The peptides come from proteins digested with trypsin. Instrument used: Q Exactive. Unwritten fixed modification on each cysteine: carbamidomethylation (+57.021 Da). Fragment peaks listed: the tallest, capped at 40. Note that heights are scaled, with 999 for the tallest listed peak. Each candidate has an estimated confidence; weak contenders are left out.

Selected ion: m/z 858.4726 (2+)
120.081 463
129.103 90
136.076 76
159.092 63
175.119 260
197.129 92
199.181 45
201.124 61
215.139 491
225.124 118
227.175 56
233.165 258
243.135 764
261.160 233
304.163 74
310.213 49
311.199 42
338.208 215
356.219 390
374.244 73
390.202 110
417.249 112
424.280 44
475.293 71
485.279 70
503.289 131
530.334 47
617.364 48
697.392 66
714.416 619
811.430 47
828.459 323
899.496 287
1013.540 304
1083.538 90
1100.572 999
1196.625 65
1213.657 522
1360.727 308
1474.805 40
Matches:
- ELLFLSNANPSLLER: high, 99%
Elemental formula: C77H126N20O24; Monoisotopic mass: 1714.9254 Da; Precursor mass error: +3.1 ppm; Matched intensity: 93%; Cleavages seen: 13 of 14; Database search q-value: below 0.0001; Residues the ladder does not order: E1-L2
Annotation:
m/z 175.119: y1
m/z 304.163: y2
m/z 417.249: y3
m/z 530.334: y4
m/z 617.364: y5
m/z 714.416: y6
m/z 828.459: y7
m/z 899.496: y8
m/z 1013.540: y9
m/z 1100.572: y10
m/z 1213.657: y11
m/z 1360.727: y12
m/z 243.135: b2
m/z 356.219: b3
m/z 503.289: b4
m/z 697.392: y6-NH3
m/z 811.430: y7-NH3
m/z 1083.538: y10-NH3
m/z 1196.625: y11-NH3
m/z 225.124: b2-H2O
m/z 338.208: b3-H2O
m/z 485.279: b4-H2O
m/z 215.139: a2
m/z 475.293: a4
m/z 199.181: int(LL-CO)
m/z 201.124: int(LS)
m/z 227.175: int(LL)
m/z 233.165: int(LF-CO)
m/z 261.160: int(LF)
m/z 374.244: int(LLF)
m/z 120.081: imm. F